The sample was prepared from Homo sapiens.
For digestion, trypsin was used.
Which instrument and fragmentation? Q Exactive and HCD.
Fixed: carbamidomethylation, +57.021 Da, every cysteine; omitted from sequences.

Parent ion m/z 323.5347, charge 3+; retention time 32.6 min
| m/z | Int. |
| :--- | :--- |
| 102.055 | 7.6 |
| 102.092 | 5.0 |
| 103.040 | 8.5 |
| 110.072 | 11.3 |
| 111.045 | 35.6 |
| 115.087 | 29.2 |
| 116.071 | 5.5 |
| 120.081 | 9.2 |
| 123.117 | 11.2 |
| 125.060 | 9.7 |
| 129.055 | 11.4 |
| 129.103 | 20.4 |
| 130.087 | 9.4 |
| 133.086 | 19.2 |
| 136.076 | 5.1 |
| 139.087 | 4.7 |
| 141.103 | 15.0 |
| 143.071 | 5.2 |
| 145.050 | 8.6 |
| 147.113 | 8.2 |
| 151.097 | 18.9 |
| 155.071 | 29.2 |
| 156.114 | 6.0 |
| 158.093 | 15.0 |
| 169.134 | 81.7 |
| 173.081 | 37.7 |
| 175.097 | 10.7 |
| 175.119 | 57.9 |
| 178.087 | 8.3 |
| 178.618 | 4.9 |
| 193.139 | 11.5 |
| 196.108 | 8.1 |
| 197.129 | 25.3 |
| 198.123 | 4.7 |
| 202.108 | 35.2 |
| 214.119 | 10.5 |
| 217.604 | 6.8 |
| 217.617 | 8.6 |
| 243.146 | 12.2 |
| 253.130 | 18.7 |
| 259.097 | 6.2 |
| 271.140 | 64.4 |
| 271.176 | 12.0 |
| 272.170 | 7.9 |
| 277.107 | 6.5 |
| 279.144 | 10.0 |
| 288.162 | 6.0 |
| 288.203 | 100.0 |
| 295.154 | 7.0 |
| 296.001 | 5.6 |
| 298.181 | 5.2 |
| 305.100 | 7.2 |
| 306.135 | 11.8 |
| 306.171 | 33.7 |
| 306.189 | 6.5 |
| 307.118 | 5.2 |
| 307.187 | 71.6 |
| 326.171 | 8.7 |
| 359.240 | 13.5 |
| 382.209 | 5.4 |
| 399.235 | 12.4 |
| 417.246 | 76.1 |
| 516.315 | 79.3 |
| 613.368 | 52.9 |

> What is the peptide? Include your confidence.
LK[GG]PVELR
Estimated confidence: 0.99
Next best: nothing close

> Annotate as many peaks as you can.
imm E at 102.055 | y1-NH3+ at 158.093 | y1+ at 175.119 | b2++ at 178.618 | y2-NH3+ at 271.176 | y2+ at 288.203 | y5-H2O++ at 298.181 | y5++ at 307.187 | internal PVE at 326.171 | y3-H2O+ at 399.235 | y3+ at 417.246 | y4+ at 516.315 | y5+ at 613.368